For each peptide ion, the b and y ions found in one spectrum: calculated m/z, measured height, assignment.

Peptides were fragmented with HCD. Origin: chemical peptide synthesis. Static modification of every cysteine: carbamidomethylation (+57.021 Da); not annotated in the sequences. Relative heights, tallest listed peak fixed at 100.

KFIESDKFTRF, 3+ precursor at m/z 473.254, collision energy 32
pic 166.09 / 4 "y1";
pic 276.17 / 11 "b2";
pic 285.66 / 3 "y4++";
pic 322.19 / 5 "y2";
pic 349.70 / 9 "y5++";
pic 389.25 / 5 "b3";
pic 407.22 / 4 "y6++";
pic 423.24 / 60 "y3";
pic 450.73 / 18 "y7++";
pic 498.26 / 9 "b8++";
pic 515.25 / 26 "y8++";
pic 518.30 / 3 "b4";
pic 570.30 / 100 "y4";
pic 571.80 / 51 "y9++";
pic 605.33 / 3 "b5";
pic 645.33 / 51 "y10++";
pic 698.40 / 27 "y5";
pic 720.36 / 9 "b6";
pic 813.43 / 11 "y6";
pic 848.45 / 1 "b7";
pic 900.46 / 32 "y7";
pic 1029.50 / 40 "y8";
pic 1142.58 / 2 "y9"

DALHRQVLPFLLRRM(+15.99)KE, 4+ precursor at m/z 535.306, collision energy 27
pic 148.06 / 25 "y1";
pic 187.07 / 12 "b2";
pic 361.19 / 12 "b6++";
pic 410.72 / 50 "b7++";
pic 467.27 / 50 "b8++";
pic 568.00 / 25 "y13+++";
pic 603.34 / 100 "y9++";
pic 613.69 / 75 "y14+++";
pic 651.38 / 62 "y15+++";
pic 659.89 / 12 "y10++"

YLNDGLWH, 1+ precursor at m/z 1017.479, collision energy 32
pic 156.08 / 82 "y1";
pic 277.15 / 10 "b2";
pic 342.16 / 100 "y2";
pic 391.20 / 8 "b3";
pic 455.24 / 10 "y3";
pic 506.22 / 8 "b4";
pic 512.26 / 29 "y4";
pic 563.25 / 17 "b5";
pic 627.29 / 10 "y5";
pic 676.33 / 12 "b6";
pic 741.33 / 16 "y6";
pic 854.42 / 5 "y7";
pic 862.41 / 10 "b7"

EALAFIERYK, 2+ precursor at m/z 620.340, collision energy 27
pic 201.09 / 57 "b2";
pic 314.17 / 43 "b3";
pic 385.21 / 21 "b4";
pic 428.24 / 14 "y6++";
pic 463.76 / 29 "y7++";
pic 466.28 / 21 "y3";
pic 520.30 / 57 "y8++";
pic 532.28 / 7 "b5";
pic 555.82 / 21 "y9++";
pic 595.32 / 36 "y4";
pic 708.40 / 64 "y5";
pic 855.47 / 100 "y6";
pic 926.51 / 79 "y7";
pic 1039.59 / 21 "y8";
pic 1093.57 / 7 "b9"

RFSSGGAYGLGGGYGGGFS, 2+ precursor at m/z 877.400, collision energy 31
pic 253.12 / 30 "y2";
pic 304.18 / 4 "b2";
pic 310.14 / 4 "y3";
pic 367.16 / 7 "y4";
pic 391.21 / 7 "b3";
pic 424.18 / 16 "y5";
pic 442.21 / 5 "b9++";
pic 478.24 / 7 "b4";
pic 498.75 / 6 "b10++";
pic 527.26 / 7 "b11++";
pic 535.26 / 3 "b5";
pic 555.77 / 6 "b12++";
pic 584.28 / 13 "b13++";
pic 587.25 / 11 "y6";
pic 592.28 / 10 "b6";
pic 644.27 / 5 "y7";
pic 663.32 / 38 "b7";
pic 665.81 / 4 "b14++";
pic 694.32 / 3 "b15++";
pic 701.29 / 4 "y8";
pic 722.83 / 6 "b16++";
pic 751.34 / 4 "b17++";
pic 758.31 / 15 "y9";
pic 826.38 / 49 "b8";
pic 871.39 / 4 "y10";
pic 883.41 / 41 "b9";
pic 928.42 / 9 "y11";
pic 996.49 / 100 "b10";
pic 1053.51 / 34 "b11";
pic 1110.53 / 23 "b12";
pic 1167.55 / 48 "b13";
pic 1330.62 / 31 "b14";
pic 1387.64 / 20 "b15";
pic 1444.66 / 13 "b16";
pic 1501.68 / 27 "b17"

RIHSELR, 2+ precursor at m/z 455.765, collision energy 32
pic 175.12 / 52 "y1";
pic 288.20 / 100 "y2";
pic 312.17 / 16 "b5++";
pic 321.17 / 12 "y5++";
pic 368.71 / 9 "b6++";
pic 377.71 / 8 "y6++";
pic 407.25 / 7 "b3";
pic 417.25 / 6 "y3";
pic 494.28 / 5 "b4";
pic 504.28 / 14 "y4";
pic 623.33 / 86 "b5";
pic 641.34 / 26 "y5";
pic 736.41 / 19 "b6";
pic 754.42 / 23 "y6"

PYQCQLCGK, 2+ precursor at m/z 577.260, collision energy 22
pic 147.11 / 5 "y1";
pic 204.13 / 21 "y2";
pic 261.12 / 55 "b2";
pic 364.16 / 27 "y3";
pic 389.18 / 33 "b3";
pic 447.20 / 15 "y7++";
pic 477.25 / 11 "y4";
pic 528.73 / 25 "y8++";
pic 549.21 / 8 "b4";
pic 605.31 / 11 "y5";
pic 677.27 / 7 "b5";
pic 765.34 / 49 "y6";
pic 790.36 / 17 "b6";
pic 893.40 / 100 "y7";
pic 950.39 / 12 "b7";
pic 1007.41 / 4 "b8";
pic 1056.46 / 42 "y8"

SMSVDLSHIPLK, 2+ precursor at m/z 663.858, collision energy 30
pic 147.11 / 27 "y1";
pic 219.08 / 38 "b2";
pic 260.20 / 9 "y2";
pic 306.11 / 24 "b3";
pic 357.25 / 100 "y3";
pic 404.26 / 2 "y7++";
pic 461.77 / 8 "y8++";
pic 470.33 / 14 "y4";
pic 511.31 / 12 "y9++";
pic 520.21 / 3 "b5";
pic 554.82 / 45 "y10++";
pic 607.39 / 7 "y5";
pic 620.34 / 7 "y11++";
pic 694.42 / 27 "y6";
pic 807.51 / 18 "y7";
pic 857.38 / 18 "b8";
pic 922.54 / 57 "y8";
pic 970.47 / 29 "b9";
pic 1021.60 / 21 "y9";
pic 1067.52 / 3 "b10";
pic 1108.64 / 59 "y10";
pic 1180.60 / 9 "b11"

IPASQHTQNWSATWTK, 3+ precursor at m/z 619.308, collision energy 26
pic 147.11 / 5 "y1";
pic 211.14 / 7 "b2";
pic 248.16 / 5 "y2";
pic 432.22 / 5 "b8++";
pic 434.24 / 5 "y3";
pic 489.24 / 5 "b9++";
pic 535.29 / 5 "y4";
pic 582.28 / 60 "b10++";
pic 606.32 / 9 "y5";
pic 611.80 / 2 "y10++";
pic 680.33 / 5 "y11++";
pic 693.36 / 26 "y6";
pic 787.87 / 21 "y13++";
pic 823.39 / 56 "y14++";
pic 871.92 / 100 "y15++";
pic 879.44 / 9 "y7";
pic 993.48 / 12 "y8";
pic 1121.54 / 2 "y9"

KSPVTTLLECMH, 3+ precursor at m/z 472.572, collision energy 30
pic 156.08 / 100 "y1";
pic 157.10 / 2 "b3++";
pic 216.13 / 2 "b2";
pic 287.12 / 15 "y2";
pic 288.60 / 1 "y4++";
pic 313.19 / 1 "b3";
pic 345.14 / 13 "y5++";
pic 364.22 / 1 "b7++";
pic 401.68 / 3 "y6++";
pic 412.26 / 6 "b4";
pic 447.15 / 24 "y3";
pic 513.30 / 8 "b5";
pic 565.30 / 3 "b10++";
pic 576.19 / 56 "y4";
pic 614.35 / 38 "b6";
pic 689.27 / 62 "y5";
pic 727.43 / 26 "b7";
pic 802.36 / 9 "y6";
pic 840.52 / 2 "b8";
pic 903.41 / 3 "y7"

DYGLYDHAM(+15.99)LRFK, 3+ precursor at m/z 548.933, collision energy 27
pic 279.10 / 9 "b2";
pic 336.12 / 7 "b3";
pic 459.75 / 6 "y7++";
pic 517.27 / 4 "y8++";
pic 598.80 / 22 "y9++";
pic 655.34 / 9 "y10++";
pic 683.85 / 100 "y11++";
pic 781.44 / 2 "y6"